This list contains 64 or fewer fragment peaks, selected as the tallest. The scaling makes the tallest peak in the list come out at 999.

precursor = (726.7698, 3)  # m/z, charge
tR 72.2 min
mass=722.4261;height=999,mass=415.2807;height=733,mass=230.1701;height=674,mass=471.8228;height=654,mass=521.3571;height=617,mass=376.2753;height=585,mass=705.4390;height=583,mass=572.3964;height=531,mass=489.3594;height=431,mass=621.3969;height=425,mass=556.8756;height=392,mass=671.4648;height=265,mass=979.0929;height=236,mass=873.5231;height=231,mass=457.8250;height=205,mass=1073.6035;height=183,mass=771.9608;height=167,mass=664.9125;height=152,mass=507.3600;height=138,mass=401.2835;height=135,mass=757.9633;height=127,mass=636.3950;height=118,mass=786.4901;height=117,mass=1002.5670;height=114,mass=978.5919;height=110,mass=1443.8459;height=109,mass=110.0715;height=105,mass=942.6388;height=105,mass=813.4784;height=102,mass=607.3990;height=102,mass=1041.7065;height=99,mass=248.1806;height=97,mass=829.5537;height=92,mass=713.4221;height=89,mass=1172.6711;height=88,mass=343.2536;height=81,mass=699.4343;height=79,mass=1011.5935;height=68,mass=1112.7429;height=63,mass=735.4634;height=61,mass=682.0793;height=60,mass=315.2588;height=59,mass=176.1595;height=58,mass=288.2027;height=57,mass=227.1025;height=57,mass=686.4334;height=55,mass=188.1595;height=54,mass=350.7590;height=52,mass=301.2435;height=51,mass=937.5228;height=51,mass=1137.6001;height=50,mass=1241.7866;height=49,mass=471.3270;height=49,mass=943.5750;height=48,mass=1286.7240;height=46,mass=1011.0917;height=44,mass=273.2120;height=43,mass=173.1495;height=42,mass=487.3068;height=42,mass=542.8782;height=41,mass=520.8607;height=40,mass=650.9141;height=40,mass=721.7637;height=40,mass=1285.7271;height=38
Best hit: (+229.16)-LK(+229.16)EIVAESDVM(+15.99)LK(+229.16) (prob. 99%)
Modifications: a TMT 6/10/11-plex tag on the N-terminus, a TMT 6/10/11-plex tag on K2, oxidation on M11 and a TMT 6/10/11-plex tag on K13
Elemental formula: C89[13C]12H175N18[15N]3O28S
Calculated mass: 2177.2950 Da
Explained intensity: 79%
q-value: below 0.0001
Source protein: 5'-nucleotidase (NT5C3A, F6U9S9)
Observed mass: 2177.288 Da
Order not shown by the fragments: none
Peak assignments:
mass=722.4261;height=999 b9++,mass=415.2807;height=733 b3++,mass=230.1701;height=674 whole tag,mass=471.8228;height=654 b4++,mass=521.3571;height=617 b5++,mass=376.2753;height=585 y1+,mass=705.4390;height=583 prec-CH4SO+++,mass=572.3964;height=531 y3-CH4SO+,mass=489.3594;height=431 y2+,mass=621.3969;height=425 b7++,mass=556.8756;height=392 b6++,mass=671.4648;height=265 y4-CH4SO+,mass=979.0929;height=236 none,mass=873.5231;height=231 y6-CH4SO+,mass=457.8250;height=205 none,mass=1073.6035;height=183 y8-CH4SO+,mass=771.9608;height=167 b10++,mass=664.9125;height=152 b8++,mass=507.3600;height=138 none,mass=401.2835;height=135 none,mass=757.9633;height=127 none,mass=636.3950;height=118 y3+,mass=786.4901;height=117 y5-CH4SO+,mass=1002.5670;height=114 y7-CH4SO+,mass=978.5919;height=110 none,mass=1443.8459;height=109 b9+,mass=110.0715;height=105 none,mass=942.6388;height=105 b4+,mass=813.4784;height=102 none,mass=607.3990;height=102 none,mass=1041.7065;height=99 b5+,mass=248.1806;height=97 none,mass=829.5537;height=92 b3+,mass=713.4221;height=89 b9-H2O++,mass=1172.6711;height=88 y9-CH4SO+,mass=343.2536;height=81 b1+,mass=699.4343;height=79 none,mass=1011.5935;height=68 none,mass=1112.7429;height=63 b6+,mass=735.4634;height=61 y4+,mass=682.0793;height=60 none,mass=315.2588;height=59 a1+,mass=176.1595;height=58 none,mass=288.2027;height=57 none,mass=227.1025;height=57 none,mass=686.4334;height=55 none,mass=188.1595;height=54 none,mass=350.7590;height=52 b2++,mass=301.2435;height=51 none,mass=937.5228;height=51 y6+,mass=1137.6001;height=50 y8+,mass=1241.7866;height=49 b7+,mass=471.3270;height=49 none,mass=943.5750;height=48 none,mass=1286.7240;height=46 none,mass=1011.0917;height=44 none,mass=273.2120;height=43 none,mass=173.1495;height=42 none,mass=487.3068;height=42 int. K(+229.16)E,mass=542.8782;height=41 none,mass=520.8607;height=40 none,mass=650.9141;height=40 none,mass=721.7637;height=40 none,mass=1285.7271;height=38 none

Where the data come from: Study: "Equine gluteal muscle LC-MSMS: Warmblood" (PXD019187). The sample analysed here came from Equus caballus. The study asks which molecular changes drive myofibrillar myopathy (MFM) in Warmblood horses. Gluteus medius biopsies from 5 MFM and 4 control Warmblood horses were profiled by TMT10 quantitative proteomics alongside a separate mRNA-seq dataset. Conditions of this sample: strain: Warmblood; material: gluteus medius muscle; mixed groups: myofibrillar myopathy and control horses in one TMT10 set; extract: RIPA buffer protein extract, tryptic peptides. enzyme=trypsin. Instrument: Q Exactive HF.